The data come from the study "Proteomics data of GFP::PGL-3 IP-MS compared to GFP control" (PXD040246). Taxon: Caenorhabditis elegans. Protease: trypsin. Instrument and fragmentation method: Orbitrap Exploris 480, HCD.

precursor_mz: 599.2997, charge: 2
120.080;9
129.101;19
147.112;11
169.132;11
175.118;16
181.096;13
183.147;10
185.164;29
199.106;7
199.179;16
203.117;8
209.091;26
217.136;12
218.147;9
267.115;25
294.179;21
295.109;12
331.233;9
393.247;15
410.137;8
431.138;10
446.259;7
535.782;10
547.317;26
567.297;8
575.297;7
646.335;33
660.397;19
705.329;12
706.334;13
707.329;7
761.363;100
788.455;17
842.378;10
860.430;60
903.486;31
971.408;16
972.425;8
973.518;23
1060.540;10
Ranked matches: {"M[Oxidation]FDQLSVVSR": "almost certain, 99%"}
Elemental formula: C51H84N14O17S; Theoretical neutral mass: 1196.5860 Da; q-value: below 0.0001; Protein: 26S proteasome non-ATPase regulatory subunit 5 (CELE_F35G12.12, Q20058); Protein positions: 292-301; Species: Caenorhabditis elegans; Precursor neutral mass: 1196.585 Da; Residues the ladder does not order: M1-F2, S6-S9
Fragment annotation:
- 120.08: immonium F
- 175.12: y_1
- 267.12: a_2
- 295.11: b_2
- 410.14: b_3
- 547.32: y_5
- 567.30: p-CH4SO²⁺
- 660.40: y_6
- 788.46: y_7
- 903.49: y_8